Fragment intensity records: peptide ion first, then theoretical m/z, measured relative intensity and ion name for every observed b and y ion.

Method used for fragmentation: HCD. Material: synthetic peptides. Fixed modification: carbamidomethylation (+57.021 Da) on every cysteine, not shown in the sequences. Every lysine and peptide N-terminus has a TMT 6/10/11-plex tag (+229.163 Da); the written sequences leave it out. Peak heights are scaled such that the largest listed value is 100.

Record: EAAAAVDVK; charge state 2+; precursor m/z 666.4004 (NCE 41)
359.21 65 b1
376.28 49 y1
430.25 45 b2
475.34 100 y2
501.29 52 b3
572.32 64 b4
590.37 34 y3
643.36 64 b5
689.44 16 y4
742.43 28 b6
760.48 22 y5
831.51 17 y6
857.46 79 b7
902.55 15 y7
956.53 12 b8
973.59 19 y8

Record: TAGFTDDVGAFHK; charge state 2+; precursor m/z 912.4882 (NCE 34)
331.22 43 b1
376.28 97 y1
402.26 35 b2
459.28 26 b3
513.33 79 y2
606.34 27 b4
660.40 37 y3
707.39 14 b5
711.86 2 y11^2+
724.85 4 b12^2+
731.44 13 y4
747.38 4 y12^2+
788.46 49 y5
822.42 60 b6
887.53 76 y6
937.45 100 b7
1002.56 45 y7
1036.51 21 b8
1093.54 17 b9
1117.58 11 y8
1164.57 30 b10
1218.63 19 y9
1311.64 31 b11
1365.70 9 y10
1422.72 15 y11
1448.70 15 b12
1493.76 18 y12

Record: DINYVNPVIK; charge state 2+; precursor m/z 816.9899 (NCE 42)
345.20 100 b1
376.28 56 y1
458.28 31 b2
489.36 34 y2
572.32 89 b3
588.43 6 y3
685.48 34 y4
735.39 56 b4
799.52 9 y5
834.46 20 b5
898.59 2 y6
948.50 24 b6
1045.55 2 b7
1144.62 2 b8

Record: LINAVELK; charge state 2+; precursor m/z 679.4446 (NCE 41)
343.25 100 b1
376.28 50 y1
456.34 37 b2
489.36 44 y2
570.38 52 b3
618.40 38 y3
641.42 48 b4
717.47 22 y4
740.49 31 b5
788.51 18 y5
869.53 34 b6
902.55 25 y6
982.61 8 b7
1015.63 16 y7

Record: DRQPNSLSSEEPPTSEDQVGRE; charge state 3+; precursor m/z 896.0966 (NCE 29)
315.18 3 b3^2+
345.20 6 b1
361.18 6 y3
464.25 6 b6^2+
520.79 9 b7^2+
559.26 9 y10^2+
564.30 9 b8^2+
588.31 19 y5
607.79 94 y11^2+
672.34 38 b10^2+
703.34 6 y6
736.86 100 b11^2+
785.39 19 b12^2+
884.44 3 b14^2+
919.41 6 y8
1020.46 3 y9
1049.99 9 b17^2+
1117.51 16 y10
1214.56 38 y11
1472.72 12 b11

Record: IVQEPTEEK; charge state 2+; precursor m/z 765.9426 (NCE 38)
343.25 100 b1
376.28 47 y1
416.73 3 y5^2+
442.32 58 b2
505.32 29 y2
570.38 48 b3
634.36 12 y3
699.42 56 b4
735.41 7 y4
796.48 3 b5
832.46 86 y5
897.52 2 b6
961.50 16 y6
1026.57 6 b7
1089.56 15 y7
1155.61 6 b8
1188.63 22 y8